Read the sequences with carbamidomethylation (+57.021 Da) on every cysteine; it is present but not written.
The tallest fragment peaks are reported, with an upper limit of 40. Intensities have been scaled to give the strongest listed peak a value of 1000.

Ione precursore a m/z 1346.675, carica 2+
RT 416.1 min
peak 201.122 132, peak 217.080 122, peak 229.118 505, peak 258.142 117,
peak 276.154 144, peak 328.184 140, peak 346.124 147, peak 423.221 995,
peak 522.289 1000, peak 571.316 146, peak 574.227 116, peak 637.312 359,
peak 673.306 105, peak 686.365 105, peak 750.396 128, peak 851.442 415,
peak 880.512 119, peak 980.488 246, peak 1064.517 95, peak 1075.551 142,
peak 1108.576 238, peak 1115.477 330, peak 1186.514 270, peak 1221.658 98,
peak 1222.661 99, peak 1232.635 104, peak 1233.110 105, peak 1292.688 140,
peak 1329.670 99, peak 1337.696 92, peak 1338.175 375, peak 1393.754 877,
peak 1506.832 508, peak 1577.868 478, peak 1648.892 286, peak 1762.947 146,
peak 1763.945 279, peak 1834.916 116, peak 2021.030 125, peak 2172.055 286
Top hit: VEVSEEEQNAAITALKETLDVFEK [very high, 99%]
Mods: none; Chemical formula: C117H190N28O44; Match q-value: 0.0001; Order not fixed by the main ion series: V1-E2, S4-E6, E7-Q8, E23-K24
Identified fragments:
- 522.289: y4
- 423.221: y3
- 1393.754: y12
- 1506.832: y13
- 229.118: b2
- 1577.868: y14
- 851.442: y7
- 1338.175: prec-NH3^2+
- 637.312: y5
- 1115.477: b10
- 1648.892: y15
- 1763.945: y16 iso1
- 1186.514: b11
- 980.488: y8
- 1108.576: y9
- 346.124: internal SEE
- 1762.947: y16
- 276.154: y2
- 1292.688: y11
- 328.184: b3
- 201.122: a2
- 750.396: y6
- 217.080: internal SE
- 258.142: y2-H2O
- 673.306: b6
- 1232.635: y22^2+
- 1222.661: y10 iso1
- 1221.658: y10

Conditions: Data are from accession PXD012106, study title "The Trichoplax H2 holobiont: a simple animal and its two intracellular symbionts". Species: Trichoplax sp. H2. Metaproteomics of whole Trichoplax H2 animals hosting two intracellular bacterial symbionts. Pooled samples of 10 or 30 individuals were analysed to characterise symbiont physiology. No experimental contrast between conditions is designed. The sample: material: whole animals. Cleavage enzyme: trypsin. Spectra were recorded on Q Exactive using HCD fragmentation.